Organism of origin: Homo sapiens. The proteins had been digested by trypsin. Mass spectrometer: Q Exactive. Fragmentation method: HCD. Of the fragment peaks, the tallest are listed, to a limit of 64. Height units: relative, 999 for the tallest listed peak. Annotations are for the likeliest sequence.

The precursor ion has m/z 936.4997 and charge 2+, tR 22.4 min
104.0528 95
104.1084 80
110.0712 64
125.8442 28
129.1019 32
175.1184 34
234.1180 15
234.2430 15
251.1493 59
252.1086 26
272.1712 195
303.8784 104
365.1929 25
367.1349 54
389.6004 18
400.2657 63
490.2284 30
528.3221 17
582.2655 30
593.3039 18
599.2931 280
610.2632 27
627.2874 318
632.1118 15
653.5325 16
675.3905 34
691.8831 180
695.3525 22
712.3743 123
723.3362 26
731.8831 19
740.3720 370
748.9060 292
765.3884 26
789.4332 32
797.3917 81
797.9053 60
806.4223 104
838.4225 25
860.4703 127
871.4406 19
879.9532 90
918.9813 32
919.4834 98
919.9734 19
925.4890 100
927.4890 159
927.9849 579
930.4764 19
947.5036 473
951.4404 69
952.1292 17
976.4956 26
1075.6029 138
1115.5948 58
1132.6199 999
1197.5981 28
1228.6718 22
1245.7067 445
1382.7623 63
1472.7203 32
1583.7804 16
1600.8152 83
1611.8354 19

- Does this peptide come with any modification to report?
  Negative.

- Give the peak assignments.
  {"110.07": "imm(H)", "175.12": "y1+", "251.15": "int(HL)", "252.11": "int(NH)", "272.17": "y2+", "365.19": "int(NHL)", "367.13": "int(DNH)", "400.27": "y3+", "490.23": "b4+", "528.32": "y4+", "599.29": "a5+", "610.26": "b5-NH3+", "627.29": "b5+", "675.39": "y5+", "691.88": "y12++", "712.37": "a6+", "723.34": "b6-NH3+", "740.37": "b6+", "748.91": "y13++", "789.43": "y6+", "797.39": "b7+", "797.91": "y14-NH3++", "806.42": "y14++", "860.47": "y7+", "871.44": "y15-NH3++", "879.95": "y15++", "925.49": "b8+", "927.49": "parent-H2O++", "927.98": "parent-NH3++", "930.48": "y8-NH3+", "947.50": "y8+", "1075.60": "y9+", "1115.59": "y10-NH3+", "1132.62": "y10+", "1197.60": "b11+", "1228.67": "y11-NH3+", "1245.71": "y11+", "1382.76": "y12+", "1472.72": "b13+", "1583.78": "b14-NH3+", "1600.82": "b14+", "1611.84": "y14+"}

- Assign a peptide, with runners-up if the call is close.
  LFDNHLGKSANFQKPR (confident, 99%)

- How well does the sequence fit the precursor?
  Error in ppm: +2.5 (calculated m/z 936.4974).

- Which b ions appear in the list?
  b4, b5, b6, b7, b8, b11, b13 and b14.

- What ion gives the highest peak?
  mz=1132.6199; ion=y10+; description=the last 10 residues (GKSANFQKPR), charge 1+

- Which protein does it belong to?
  Myosin-7 (MYH7, P12883), residues 552 to 567.